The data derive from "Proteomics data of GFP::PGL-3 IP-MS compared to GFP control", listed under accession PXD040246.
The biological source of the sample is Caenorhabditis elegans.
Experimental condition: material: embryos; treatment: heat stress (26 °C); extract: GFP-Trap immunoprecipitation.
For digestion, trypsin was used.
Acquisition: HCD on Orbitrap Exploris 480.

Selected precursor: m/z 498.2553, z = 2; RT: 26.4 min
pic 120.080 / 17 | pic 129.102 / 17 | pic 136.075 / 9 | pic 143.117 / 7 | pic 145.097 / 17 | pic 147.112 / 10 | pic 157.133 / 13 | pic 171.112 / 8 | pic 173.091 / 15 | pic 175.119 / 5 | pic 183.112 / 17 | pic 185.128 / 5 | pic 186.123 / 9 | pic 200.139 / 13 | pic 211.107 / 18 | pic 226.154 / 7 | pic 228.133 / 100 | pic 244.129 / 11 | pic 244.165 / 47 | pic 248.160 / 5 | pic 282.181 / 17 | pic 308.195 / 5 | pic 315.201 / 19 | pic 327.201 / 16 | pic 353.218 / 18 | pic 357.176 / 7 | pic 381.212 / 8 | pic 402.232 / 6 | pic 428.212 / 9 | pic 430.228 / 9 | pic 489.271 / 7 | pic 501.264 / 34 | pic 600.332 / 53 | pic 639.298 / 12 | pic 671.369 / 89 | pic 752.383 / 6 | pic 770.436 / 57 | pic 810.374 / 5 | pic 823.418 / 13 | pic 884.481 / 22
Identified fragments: y1 at 147.11, y2 at 248.16, y5 at 639.30, y6 at 752.38, y7 at 823.42, b2 at 173.09, b3 at 244.13, y1-H2O at 129.10, a2 at 145.10, F immonium at 120.08
Best match: TAAIFEDTK, probability 90%
Mods: none | Chemical formula: C44H70N10O16 | Monoisotopic mass: 994.4971 Da | Residues whose order the peaks leave open: T1-A2, F5-D7